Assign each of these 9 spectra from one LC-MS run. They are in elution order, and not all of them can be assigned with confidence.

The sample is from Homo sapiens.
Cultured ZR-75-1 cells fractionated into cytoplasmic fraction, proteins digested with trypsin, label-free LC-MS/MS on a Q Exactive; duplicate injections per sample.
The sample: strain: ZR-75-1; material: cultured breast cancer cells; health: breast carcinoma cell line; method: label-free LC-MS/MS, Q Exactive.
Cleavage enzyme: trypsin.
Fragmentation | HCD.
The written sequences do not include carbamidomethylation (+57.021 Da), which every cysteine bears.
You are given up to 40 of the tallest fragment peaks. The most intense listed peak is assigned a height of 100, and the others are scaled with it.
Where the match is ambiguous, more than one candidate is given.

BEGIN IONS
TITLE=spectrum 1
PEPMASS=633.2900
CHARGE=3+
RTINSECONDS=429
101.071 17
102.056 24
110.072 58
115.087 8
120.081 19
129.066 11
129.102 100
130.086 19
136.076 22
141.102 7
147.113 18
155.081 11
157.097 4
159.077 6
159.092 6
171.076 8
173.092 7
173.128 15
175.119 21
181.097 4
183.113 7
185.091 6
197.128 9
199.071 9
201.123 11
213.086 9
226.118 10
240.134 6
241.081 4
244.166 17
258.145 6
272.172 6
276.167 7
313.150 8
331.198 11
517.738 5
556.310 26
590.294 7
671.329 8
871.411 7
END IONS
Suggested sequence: QLEHVM[Oxidation]DSAAEDPQSPK (highly likely)
Precursor mass error: -2.2 ppm
From protein: Kinesin-like protein KIF15 (KIF15, Q9NS87)
Residues: 1127-1143
Measured neutral mass: 1896.848 Da
Marked peaks:
- y_1 +K, 147.113
- y_2 +P, 244.166
- y_3 +S, 331.198
- y_5 +PQ, 556.310
- y_8 +AED, 871.411
- y_1-H2O, 129.102
- y_1-NH3, 130.086
- y_3-H2O++, 157.097
- b_5-NH3, 590.294
- a_1, 101.071
- internal PQS, 313.150
- E immonium, 102.056
- H immonium, 110.072

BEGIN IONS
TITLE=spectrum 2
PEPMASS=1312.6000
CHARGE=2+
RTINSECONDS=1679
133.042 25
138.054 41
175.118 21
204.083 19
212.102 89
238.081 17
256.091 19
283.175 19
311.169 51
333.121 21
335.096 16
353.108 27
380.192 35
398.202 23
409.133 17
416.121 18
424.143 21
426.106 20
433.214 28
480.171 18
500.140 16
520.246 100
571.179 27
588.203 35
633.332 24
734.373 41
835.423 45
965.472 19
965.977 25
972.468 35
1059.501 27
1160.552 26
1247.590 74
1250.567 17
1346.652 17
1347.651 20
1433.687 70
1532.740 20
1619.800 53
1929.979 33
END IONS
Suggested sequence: [Carbamyl]-M[Oxidation]SGECAPNVSVSVSTSHTTISGGGSR (highly likely)
Precursor mass error: +9.6 ppm
From protein: Keratin, type II cytoskeletal 1 (KRT1, P04264)
Residues: 493-518
Measured neutral mass: 2623.185 Da
Marked peaks:
- y_1 +R, 175.118
- y_5, 433.214
- y_6 +S, 520.246
- y_7 +I, 633.332
- y_8 +T, 734.373
- y_9 +T, 835.423
- y_10 +H, 972.468
- y_11 +S, 1059.501
- y_12 +T, 1160.552
- y_13 +S, 1247.590
- y_14 +V, 1346.652
- y_15 +S, 1433.687
- y_16 +V, 1532.740
- y_17 +S, 1619.800
- y_20 +PNV, 1929.979
- y_20++, 965.472
- b_3 +[Carbamyl]-M[Oxidation]SG, 335.096
- internal PN, 212.102
- internal PNV, 311.169
- internal PNVS, 398.202
- C(cam) immonium, 133.042
- y_20++ iso1, 965.977
- y_14 iso1, 1347.651

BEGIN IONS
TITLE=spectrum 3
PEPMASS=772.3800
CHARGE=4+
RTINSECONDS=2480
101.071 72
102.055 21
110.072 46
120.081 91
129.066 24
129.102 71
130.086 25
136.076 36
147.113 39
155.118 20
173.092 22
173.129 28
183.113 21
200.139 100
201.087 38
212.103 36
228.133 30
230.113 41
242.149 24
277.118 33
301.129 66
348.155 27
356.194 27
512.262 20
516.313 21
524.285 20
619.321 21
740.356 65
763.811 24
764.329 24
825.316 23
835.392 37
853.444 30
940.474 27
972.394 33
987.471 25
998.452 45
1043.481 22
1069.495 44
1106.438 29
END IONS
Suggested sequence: NLQTEQASLQSENTHFENENQKLQQK (about even)
Measured neutral mass: 3085.491 Da
Marked peaks:
- y_1 +K, 147.113
- y_4 +LQQ, 516.313
- y_16++, 987.471
- b_2 +NL, 228.133
- b_3 +Q, 356.194
- y_1-H2O, 129.102
- y_1-NH3, 130.086
- a_2, 200.139
- Q immonium, 101.071
- E immonium, 102.055
- H immonium, 110.072
- F immonium, 120.081

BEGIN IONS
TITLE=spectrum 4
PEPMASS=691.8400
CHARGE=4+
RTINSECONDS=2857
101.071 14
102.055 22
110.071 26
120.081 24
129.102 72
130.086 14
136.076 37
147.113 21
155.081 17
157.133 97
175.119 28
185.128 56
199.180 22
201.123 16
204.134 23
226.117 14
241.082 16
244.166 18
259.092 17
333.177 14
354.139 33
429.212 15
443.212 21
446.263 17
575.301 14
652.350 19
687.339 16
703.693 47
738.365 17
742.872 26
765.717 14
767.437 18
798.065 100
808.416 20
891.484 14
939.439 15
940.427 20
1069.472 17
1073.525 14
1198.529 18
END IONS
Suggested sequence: QAGDPGEPREELPSAVRAEEGQSTPR isolated at M+1 (about even)
Measured neutral mass: 2763.331 Da (M+1 peak)
Marked peaks:
- y_1 +R, 175.119
- y_14++, 742.872
- y_19+++, 703.693
- y_21+++ +GE, 765.717
- y_22+++ +P, 798.065
- b_4-H2O, 354.139
- a_1, 101.071
- E immonium, 102.055

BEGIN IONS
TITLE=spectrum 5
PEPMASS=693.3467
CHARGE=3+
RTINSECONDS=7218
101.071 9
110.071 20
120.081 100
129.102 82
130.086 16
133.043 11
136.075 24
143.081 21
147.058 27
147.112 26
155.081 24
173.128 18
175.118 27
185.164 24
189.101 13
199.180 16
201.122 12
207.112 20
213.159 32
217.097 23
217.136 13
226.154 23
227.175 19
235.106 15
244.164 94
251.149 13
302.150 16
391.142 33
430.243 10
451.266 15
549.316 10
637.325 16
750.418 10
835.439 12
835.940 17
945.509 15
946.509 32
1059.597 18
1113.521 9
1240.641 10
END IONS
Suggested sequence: [Carbamyl]-FSMPGFKGEGPEVDVTLPK (about even)
Measured neutral mass: 2077.018 Da
Marked peaks:
- y_1 +K, 147.112
- y_2 +P, 244.164
- y_12, 1240.641
- y_16++, 835.439
- y_1-H2O, 129.102
- y_1-NH3, 130.086
- y_2-H2O, 226.154
- b_3-H2O, 391.142
- internal PGF, 302.150
- internal PGFK, 430.243
- F immonium, 120.081
- y_16++ iso1, 835.940

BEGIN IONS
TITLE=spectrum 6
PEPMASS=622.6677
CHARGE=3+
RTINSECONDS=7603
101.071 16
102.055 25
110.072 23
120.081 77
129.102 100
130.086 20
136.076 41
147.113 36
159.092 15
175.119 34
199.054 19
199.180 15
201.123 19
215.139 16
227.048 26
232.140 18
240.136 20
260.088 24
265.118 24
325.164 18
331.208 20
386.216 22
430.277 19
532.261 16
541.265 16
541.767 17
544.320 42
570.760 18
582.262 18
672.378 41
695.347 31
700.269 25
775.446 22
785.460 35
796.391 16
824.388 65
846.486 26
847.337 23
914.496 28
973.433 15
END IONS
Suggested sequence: [Gln->pyro-Glu]-QANRELEKELQNVVGR (almost certain)
Precursor mass error: +3.1 ppm
From protein: FYVE and coiled-coil domain-containing protein 1 (FYCO1, Q9BQS8)
Residues: 616-631
Measured neutral mass: 1864.981 Da
Marked peaks:
- y_1 +R, 175.119
- y_2 +G, 232.140
- y_3 +V, 331.208
- y_4 +V, 430.277
- y_5 +N, 544.320
- y_6 +Q, 672.378
- y_7 +L, 785.460
- y_8 +E, 914.496
- b_5, 582.262
- b_6 +L, 695.347
- b_7 +E, 824.388
- b_9++ +KE, 541.265
- b_9-H2O++, 532.261
- a_7, 796.391
- Q immonium, 101.071
- E immonium, 102.055
- b_9++ iso1, 541.767

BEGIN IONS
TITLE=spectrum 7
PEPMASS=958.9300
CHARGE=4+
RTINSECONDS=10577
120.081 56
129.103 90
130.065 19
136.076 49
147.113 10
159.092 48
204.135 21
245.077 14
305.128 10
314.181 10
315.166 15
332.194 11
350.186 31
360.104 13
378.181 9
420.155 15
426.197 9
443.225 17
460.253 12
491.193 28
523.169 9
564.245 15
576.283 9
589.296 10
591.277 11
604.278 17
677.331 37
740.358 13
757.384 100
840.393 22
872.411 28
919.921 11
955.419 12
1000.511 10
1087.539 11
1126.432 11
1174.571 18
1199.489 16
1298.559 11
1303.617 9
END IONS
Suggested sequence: [Acetyl]-M[Oxidation]FFDALYDEDVVKEDAFYSWESSKDPAEQQGK (highly likely)
Precursor mass error: +3.5 ppm
From protein: Eukaryotic translation initiation factor 4 gamma 1 (EIF4G1, Q04637)
Residues: 1544-1575
Measured neutral mass: 3831.691 Da
Marked peaks:
- y_1 +K, 147.113
- y_2 +G, 204.135
- y_3 +Q, 332.194
- y_4 +Q, 460.253
- y_5 +E, 589.296
- y_7 +PA, 757.384
- y_8 +D, 872.411
- y_9 +K, 1000.511
- y_10 +S, 1087.539
- y_11 +S, 1174.571
- y_12 +E, 1303.617
- y_1-H2O, 129.103
- y_3-H2O, 314.181
- y_3-NH3, 315.166
- y_4-NH3, 443.225
- y_7-NH3, 740.358
- internal DE, 245.077
- internal DED, 360.104
- internal PAEQ, 426.197
- internal YDED, 523.169
- F immonium, 120.081
- Y immonium, 136.076
- W immonium, 159.092

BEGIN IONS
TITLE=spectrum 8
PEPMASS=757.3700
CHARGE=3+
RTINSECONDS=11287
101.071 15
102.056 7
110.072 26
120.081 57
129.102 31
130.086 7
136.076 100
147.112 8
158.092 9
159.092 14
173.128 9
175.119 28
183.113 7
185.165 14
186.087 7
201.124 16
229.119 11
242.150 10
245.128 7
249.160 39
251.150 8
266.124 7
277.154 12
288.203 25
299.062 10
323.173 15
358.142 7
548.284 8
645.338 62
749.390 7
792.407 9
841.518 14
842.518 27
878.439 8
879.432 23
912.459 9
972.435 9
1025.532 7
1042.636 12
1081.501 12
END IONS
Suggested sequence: YLEQLHQLYSDSFPMELR isolated at M+1 (highly likely)
From protein: Signal transducer and activator of transcription 3 (STAT3, P40763)
Residues: 14-31
Measured neutral mass: 2269.088 Da (M+1 peak)
Marked peaks:
- y_1 +R, 175.119
- y_2 +L, 288.203
- y_4 +ME, 548.284
- y_5 +P, 645.338
- y_5++, 323.173
- y_6 +F, 792.407
- y_7 +S, 879.432
- y_9 +SD, 1081.501
- b_2 +YL, 277.154
- b_7, 912.459
- b_8 +L, 1025.532
- y_1-NH3, 158.092
- a_2, 249.160
- internal QL, 242.150
- internal FP, 245.128
- internal LH, 251.150
- internal HQ, 266.124
- internal PME, 358.142
- Q immonium, 101.071
- E immonium, 102.056
- H immonium, 110.072
- F immonium, 120.081
- Y immonium, 136.076

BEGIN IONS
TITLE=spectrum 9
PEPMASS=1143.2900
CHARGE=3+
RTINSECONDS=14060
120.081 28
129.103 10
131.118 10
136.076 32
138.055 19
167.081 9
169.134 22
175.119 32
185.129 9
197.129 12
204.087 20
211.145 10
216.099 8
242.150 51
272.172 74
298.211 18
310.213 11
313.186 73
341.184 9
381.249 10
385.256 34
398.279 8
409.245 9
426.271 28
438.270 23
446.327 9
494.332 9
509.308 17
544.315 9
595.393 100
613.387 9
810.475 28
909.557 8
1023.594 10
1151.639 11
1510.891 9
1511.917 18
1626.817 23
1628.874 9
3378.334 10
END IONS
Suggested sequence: LQALIYPVLQALDFNTPSYQQNVNTPILPR isolated at M+1 (highly likely)
From protein: Neutral cholesterol ester hydrolase 1 (NCEH1, Q6PIU2)
Residues: 216-245
Measured neutral mass: 3426.848 Da (M+1 peak)
Marked peaks:
- y_1 +R, 175.119
- y_2 +P, 272.172
- y_3 +L, 385.256
- y_5 +PI, 595.393
- y_8 +VNT, 909.557
- y_9 +N, 1023.594
- b_2 +LQ, 242.150
- b_3 +A, 313.186
- b_4 +L, 426.271
- b_4-NH3, 409.245
- a_4, 398.279
- internal PV-CO, 169.134
- internal AL, 185.129
- internal PV, 197.129
- internal PI, 211.145
- internal NT, 216.099
- internal ALI, 298.211
- internal PVL, 310.213
- internal PVLQ, 438.270
- internal PVLQA, 509.308
- F immonium, 120.081
- Y immonium, 136.076